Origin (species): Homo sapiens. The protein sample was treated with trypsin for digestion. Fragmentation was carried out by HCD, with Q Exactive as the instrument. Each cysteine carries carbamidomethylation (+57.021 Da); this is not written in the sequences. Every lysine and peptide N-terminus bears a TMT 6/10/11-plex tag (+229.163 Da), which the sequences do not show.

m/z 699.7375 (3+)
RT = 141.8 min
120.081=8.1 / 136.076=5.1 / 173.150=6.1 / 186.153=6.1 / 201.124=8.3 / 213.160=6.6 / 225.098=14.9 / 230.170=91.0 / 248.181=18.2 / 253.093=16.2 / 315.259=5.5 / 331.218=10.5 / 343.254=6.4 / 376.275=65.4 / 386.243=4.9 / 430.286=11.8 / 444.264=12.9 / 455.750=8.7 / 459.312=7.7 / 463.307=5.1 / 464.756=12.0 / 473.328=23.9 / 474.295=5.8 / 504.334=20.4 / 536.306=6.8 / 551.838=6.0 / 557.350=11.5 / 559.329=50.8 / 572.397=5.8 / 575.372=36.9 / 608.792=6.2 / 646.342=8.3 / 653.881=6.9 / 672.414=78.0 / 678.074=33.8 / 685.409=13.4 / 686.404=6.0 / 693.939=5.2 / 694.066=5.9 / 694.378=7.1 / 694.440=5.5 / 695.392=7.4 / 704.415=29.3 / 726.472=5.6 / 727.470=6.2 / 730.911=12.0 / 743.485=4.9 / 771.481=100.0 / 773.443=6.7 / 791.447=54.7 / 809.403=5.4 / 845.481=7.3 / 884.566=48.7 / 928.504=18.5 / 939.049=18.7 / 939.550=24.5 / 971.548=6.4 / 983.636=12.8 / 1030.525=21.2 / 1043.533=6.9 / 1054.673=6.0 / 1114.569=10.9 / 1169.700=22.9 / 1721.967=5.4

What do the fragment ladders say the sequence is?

The precursor at m/z 699.7375, charge 3+, has a neutral mass of 2096.191 Da.

Start at 19.018 (water plus a proton) and follow the y series from the C-terminus:
y1 376.275: +357.257 = K(+229.16)
y2 504.334: +128.059 = Q
y3 575.372: +71.038 = A
y4 704.415: +129.043 = E
y5 791.447: +87.032 = S
y6 928.504: +137.057 = H
y7 1043.533: +115.029 = D
y8 1114.569: +71.036 = A
Gap from the last y ion to MH+: 982.63 = residues left unassigned

b series | from N-terminus | start H+ (1.007):
b1 331.218: +330.211 = T with the terminal +229.16
b2 430.286: +99.068 = V
b3 559.329: +129.043 = E
b4 672.414: +113.085 = L/I
b5 771.481: +99.067 = V
b6 884.566: +113.085 = L/I
b7 983.636: +99.070 = V
b8 1054.673: +71.037 = A
b9 1169.700: +115.027 = D

Sequence matched: TVELVIVADHSEAQK (theoretical mass 2096.188 Da). The masses do not tell L from I, so that choice is not read from the ladders.

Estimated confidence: 99%
Fragment assignments: internal LV = 213.160 | internal HS = 225.098 | cleaved tag = 230.170 | internal DH = 253.093 | b1 = 331.218 | y1 = 376.275 | b2 = 430.286 | y6-H2O++ = 455.750 | y6++ = 464.756 | y2 = 504.334 | b3 = 559.329 | y3 = 575.372 | b10++ = 653.881 | b4 = 672.414 | y4-H2O = 686.404 | precursor-NH3+++ = 694.066 | y4 = 704.415 | a5 = 743.485 | b5 = 771.481 | y5-H2O = 773.443 | y5 = 791.447 | b6 = 884.566 | y6 = 928.504 | b7 = 983.636 | y7 = 1043.533 | b8 = 1054.673 | y8 = 1114.569 | b9 = 1169.700